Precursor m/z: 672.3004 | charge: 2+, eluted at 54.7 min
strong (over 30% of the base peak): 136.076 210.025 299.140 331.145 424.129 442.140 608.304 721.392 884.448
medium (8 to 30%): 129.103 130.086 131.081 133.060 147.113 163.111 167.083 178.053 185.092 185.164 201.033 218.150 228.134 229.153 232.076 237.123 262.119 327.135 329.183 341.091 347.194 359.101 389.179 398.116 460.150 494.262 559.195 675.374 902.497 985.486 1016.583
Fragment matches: 147.113 is y1 +K, 218.150 is y2 +A, 347.194 is y3 +E, 494.262 is y4 +F, 608.304 is y5 +N, 721.392 is y6 +L, 884.448 is y7 +Y, 201.033 is b2 +C(+39.99)G, 359.101 is b4 +GT, 460.150 is b5 +T, 129.103 is y1-H2O, 130.086 is y1-NH3, 329.183 is y3-H2O, 341.091 is b4-H2O, 442.140 is b5-H2O, 228.134 is internal LN, 262.119 is internal NF, 136.076 is Imm-Y
Peptide: C(+39.99)GGTTYLNFEAK
How sure: 75%
Close rivals: nothing close

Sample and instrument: Digestion was done with trypsin. The spectra come from Q Exactive, and fragmentation was by HCD.